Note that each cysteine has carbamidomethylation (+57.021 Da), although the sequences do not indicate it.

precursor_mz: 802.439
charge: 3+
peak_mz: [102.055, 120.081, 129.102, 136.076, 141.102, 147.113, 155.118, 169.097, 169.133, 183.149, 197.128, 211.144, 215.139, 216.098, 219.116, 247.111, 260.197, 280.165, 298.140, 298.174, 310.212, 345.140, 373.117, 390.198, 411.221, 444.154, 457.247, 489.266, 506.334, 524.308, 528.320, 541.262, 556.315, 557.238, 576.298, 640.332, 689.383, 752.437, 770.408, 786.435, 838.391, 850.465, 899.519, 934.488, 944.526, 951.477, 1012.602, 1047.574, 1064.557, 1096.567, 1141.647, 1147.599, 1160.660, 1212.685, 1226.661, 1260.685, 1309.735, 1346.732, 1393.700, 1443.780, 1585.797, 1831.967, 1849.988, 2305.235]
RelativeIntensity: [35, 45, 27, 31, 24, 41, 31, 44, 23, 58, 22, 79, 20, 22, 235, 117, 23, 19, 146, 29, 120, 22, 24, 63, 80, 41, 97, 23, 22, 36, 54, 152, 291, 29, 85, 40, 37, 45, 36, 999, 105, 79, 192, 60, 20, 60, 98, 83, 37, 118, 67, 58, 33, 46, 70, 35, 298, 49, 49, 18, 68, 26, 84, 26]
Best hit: M(+15.99)VPLVPVTNEPT(+27.99)ALLPLSVNEK (confidence 85%)
Modifications: oxidation on M1 and formylation on T12 | Elemental formula: C108H181N25O34S | Share of listed intensity explained: 76% | Source protein: Uncharacterized protein LOC104213337 isoform X1 (LOC104213337, A0A1U7VGZ6) | Location: 1904-1925 | Residues the ladder does not order: M1-V2, P3-L4, P6-V7, T8-E10, T12-A13, N20-E21
Annotation: 102.055 is E immonium, 129.102 is y1-H2O, 147.113 is y1, 169.133 is int. VP-CO, 183.149 is int. PL-CO, 197.128 is int. VP, 211.144 is int. PL, 216.098 is int. TN, 219.116 is a2, 247.111 is b2, 280.165 is b3-CH4SO, 298.140 is int. PT(+27.99)A, 298.174 is int. PVT, 310.212 is int. VPL, 345.140 is int. TNE, 390.198 is y3, 411.221 is int. PT(+27.99)AL, 457.247 is b4, 489.266 is y4, 506.334 is int. PLVPV, 524.308 is int. PT(+27.99)ALL, 528.320 is a5, 541.262 is int. PVTNE, 556.315 is b5, 576.298 is y5, 640.332 is int. PLSVNE, 689.383 is y6, 752.437 is b7, 786.435 is y7, 899.519 is y8, 1012.602 is y9, 1096.567 is b10, 1212.685 is y11, 1309.735 is y12, 1393.700 is b13, 1831.967 is y17-H2O, 1849.988 is y17

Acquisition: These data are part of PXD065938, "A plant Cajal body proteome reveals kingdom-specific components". Sample species: Nicotiana benthamiana. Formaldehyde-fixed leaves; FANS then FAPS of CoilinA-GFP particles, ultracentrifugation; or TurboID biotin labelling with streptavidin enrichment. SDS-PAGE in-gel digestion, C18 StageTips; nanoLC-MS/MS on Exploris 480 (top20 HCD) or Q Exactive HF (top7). Experimental condition: material: leaf nuclear fractions and isolated Cajal bodies; extract: fluorescence-activated sorted nuclei and particles, crosslink reversed; method: label-free, Orbitrap Exploris 480, top20 HCD; pooled peak list. The protease used was trypsin. Fragment peaks have been charge-reduced to 1+ wherever their charge could be determined.